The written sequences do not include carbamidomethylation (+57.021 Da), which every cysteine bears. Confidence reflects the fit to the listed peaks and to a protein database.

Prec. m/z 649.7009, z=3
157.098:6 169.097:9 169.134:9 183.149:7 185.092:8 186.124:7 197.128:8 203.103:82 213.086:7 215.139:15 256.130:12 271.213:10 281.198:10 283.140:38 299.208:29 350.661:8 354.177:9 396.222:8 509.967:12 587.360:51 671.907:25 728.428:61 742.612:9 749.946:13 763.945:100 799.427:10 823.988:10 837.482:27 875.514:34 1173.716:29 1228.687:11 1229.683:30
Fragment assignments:
203.10 y2
186.12 b2
299.21 b3
1173.72 b10
587.36 b10²⁺
728.43 b13²⁺
763.95 b14²⁺
837.48 b15²⁺
185.09 y2-H2O
256.13 y3-H2O
169.10 b2-NH3
281.20 b3-H2O
271.21 a3
169.13 internal PV-CO
197.13 internal PV
283.14 internal PAN
354.18 internal PANA
396.22 internal LPAN
Sequence: KGIPVYRFVLPANAFASP
P(correct): 90%
Formula: C94H143N23O22; Protein match: Platelet glycoprotein 4 (Cd36, Q08857); Organism: Mus musculus; Measured neutral mass: 1946.081 Da

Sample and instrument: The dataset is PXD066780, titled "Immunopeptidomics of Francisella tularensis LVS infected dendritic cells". The peptides were not produced by a protease digestion step. Run on Q Exactive.